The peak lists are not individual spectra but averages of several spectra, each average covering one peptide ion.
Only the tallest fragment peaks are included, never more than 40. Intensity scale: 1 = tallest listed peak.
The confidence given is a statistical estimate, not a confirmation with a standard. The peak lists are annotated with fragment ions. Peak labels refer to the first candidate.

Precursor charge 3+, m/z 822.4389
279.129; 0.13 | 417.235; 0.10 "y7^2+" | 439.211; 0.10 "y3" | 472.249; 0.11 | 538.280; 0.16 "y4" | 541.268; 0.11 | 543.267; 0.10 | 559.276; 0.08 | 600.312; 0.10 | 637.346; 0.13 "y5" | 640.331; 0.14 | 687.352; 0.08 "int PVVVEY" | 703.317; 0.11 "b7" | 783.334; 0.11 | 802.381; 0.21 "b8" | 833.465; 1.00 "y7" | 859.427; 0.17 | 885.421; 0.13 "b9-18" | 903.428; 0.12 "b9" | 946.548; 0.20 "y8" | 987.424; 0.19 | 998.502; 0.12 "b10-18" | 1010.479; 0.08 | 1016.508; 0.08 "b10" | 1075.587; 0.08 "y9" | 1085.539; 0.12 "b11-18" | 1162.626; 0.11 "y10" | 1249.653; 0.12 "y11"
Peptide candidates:
  ASSLSEQVTISLSSELPVVVEYK (confidence 99%)
Mods: none; Molecular formula: C109H181N25O39; Theoretical neutral mass: 2464.2949 Da; Matched intensity: 69%; Bond coverage: 12 of 22; From protein: Proliferating cell nuclear antigen (PCNA, Q43266); Position in protein: 218-240; Organism: Zea mays

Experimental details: The sample is from Zea mays. Peptide fragmentation: CID.